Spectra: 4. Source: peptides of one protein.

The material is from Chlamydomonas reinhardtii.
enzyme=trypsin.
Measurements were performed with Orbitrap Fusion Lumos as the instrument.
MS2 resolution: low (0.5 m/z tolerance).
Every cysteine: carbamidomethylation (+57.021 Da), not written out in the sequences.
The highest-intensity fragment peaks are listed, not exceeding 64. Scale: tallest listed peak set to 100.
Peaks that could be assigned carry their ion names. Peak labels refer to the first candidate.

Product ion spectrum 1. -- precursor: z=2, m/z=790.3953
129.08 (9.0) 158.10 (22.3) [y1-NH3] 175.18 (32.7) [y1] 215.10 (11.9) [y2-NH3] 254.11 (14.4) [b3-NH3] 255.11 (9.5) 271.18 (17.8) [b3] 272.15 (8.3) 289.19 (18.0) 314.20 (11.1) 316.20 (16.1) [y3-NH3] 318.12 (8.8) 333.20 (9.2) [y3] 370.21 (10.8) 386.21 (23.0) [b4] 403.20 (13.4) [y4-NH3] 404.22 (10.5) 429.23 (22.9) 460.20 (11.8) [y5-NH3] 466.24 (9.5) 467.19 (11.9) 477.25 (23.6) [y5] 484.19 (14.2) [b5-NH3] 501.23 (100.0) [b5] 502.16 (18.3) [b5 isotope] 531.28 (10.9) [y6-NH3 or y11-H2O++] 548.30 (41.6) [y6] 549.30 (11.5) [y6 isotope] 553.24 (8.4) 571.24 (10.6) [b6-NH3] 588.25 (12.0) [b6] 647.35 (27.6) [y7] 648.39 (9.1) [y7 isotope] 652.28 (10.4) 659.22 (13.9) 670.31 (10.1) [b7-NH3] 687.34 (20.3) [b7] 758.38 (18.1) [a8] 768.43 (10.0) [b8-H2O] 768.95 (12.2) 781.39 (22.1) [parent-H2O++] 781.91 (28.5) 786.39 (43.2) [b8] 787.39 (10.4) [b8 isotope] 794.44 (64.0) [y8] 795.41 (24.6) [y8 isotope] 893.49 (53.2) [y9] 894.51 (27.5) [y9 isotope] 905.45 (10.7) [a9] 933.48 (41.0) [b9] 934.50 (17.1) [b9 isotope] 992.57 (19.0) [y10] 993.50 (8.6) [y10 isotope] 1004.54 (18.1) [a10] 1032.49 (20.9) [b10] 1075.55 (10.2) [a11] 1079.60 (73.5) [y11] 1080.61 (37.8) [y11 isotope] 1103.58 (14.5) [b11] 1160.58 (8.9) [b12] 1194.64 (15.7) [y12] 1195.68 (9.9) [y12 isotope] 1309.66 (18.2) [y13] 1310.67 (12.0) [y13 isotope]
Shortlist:
1. GGRDDSVVFVAGSTGR (0.99)

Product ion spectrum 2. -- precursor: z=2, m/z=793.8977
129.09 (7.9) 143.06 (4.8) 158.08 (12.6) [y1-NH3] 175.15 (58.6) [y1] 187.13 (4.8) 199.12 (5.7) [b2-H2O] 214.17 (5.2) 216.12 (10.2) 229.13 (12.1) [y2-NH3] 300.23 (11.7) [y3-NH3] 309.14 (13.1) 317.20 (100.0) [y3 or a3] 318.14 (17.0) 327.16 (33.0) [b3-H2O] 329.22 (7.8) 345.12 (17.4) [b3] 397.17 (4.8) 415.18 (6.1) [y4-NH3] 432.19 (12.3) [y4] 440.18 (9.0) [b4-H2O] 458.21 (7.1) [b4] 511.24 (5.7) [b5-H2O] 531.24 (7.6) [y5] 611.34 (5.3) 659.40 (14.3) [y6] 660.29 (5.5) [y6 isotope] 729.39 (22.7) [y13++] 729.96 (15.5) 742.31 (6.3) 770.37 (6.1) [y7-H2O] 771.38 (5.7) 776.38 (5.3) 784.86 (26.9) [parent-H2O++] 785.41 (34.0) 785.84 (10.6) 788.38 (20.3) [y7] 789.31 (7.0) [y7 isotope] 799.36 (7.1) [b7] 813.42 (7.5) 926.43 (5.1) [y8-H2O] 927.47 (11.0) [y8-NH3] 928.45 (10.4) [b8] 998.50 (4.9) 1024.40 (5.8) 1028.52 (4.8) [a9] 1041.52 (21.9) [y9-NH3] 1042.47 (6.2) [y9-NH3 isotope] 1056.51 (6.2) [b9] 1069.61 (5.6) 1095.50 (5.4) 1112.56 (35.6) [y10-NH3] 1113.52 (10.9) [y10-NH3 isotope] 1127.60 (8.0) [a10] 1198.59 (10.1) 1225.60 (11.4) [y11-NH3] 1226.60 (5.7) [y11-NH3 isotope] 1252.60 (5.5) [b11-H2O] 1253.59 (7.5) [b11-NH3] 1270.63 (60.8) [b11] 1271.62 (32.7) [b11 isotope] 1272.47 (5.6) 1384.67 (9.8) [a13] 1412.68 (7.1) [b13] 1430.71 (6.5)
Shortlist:
1. ESQLANREQVDAAR (0.99)

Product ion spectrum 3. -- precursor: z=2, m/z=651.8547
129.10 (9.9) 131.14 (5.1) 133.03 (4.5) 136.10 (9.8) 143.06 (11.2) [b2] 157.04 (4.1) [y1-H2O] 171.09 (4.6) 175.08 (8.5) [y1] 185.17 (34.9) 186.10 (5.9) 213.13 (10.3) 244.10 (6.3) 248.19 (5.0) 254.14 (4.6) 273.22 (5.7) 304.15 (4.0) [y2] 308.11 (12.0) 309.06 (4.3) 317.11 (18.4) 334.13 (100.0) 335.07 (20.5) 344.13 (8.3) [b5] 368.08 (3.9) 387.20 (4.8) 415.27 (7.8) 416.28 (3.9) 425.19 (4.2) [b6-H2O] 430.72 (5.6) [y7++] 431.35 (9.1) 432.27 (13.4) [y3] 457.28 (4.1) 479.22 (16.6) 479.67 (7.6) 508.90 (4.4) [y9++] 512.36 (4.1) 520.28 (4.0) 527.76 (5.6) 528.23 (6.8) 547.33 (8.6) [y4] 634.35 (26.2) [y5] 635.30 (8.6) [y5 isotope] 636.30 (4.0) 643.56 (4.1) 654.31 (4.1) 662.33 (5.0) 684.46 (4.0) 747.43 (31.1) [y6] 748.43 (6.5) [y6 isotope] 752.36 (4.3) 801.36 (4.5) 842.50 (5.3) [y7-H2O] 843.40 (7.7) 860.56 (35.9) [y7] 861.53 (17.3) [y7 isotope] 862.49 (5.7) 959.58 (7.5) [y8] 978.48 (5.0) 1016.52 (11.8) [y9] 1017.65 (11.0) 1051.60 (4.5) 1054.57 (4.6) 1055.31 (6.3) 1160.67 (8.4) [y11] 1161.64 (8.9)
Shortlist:
1. AAGSGVLLSDKER (0.99)

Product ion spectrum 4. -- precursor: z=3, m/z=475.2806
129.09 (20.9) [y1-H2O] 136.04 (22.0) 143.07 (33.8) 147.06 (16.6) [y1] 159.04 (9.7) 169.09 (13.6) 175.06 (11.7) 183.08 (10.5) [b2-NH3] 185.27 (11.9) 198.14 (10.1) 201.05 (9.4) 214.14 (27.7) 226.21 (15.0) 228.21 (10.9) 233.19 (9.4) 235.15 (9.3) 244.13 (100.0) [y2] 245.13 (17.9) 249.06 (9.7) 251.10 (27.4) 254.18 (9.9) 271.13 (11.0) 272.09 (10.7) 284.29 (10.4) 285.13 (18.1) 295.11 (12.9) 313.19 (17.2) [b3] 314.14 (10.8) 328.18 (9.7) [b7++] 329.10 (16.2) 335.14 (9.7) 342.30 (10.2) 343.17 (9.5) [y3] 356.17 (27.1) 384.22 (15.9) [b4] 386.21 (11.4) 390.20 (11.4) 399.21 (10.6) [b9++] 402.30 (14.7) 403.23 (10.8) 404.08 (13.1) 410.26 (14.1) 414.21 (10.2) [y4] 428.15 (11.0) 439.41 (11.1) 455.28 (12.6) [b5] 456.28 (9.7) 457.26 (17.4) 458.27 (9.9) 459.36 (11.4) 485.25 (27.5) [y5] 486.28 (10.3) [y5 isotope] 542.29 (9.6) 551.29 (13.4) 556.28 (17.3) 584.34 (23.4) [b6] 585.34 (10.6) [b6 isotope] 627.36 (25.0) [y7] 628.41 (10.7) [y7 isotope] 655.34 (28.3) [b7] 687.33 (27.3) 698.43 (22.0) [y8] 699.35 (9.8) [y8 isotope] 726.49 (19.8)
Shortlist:
1. AKLAAEAAAAAAAVPK (0.99)

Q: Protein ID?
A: NAD(P)-binding domain-containing protein (CHLRE_06g269050v5, A0A2K3DN68).

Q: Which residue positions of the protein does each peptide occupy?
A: GGRDDSVVFVAGSTGR (90-105), ESQLANREQVDAAR (342-355), AAGSGVLLSDKER (441-453), AKLAAEAAAAAAAVPK (733-748).

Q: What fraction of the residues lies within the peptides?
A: 7% (59 of 898 residues).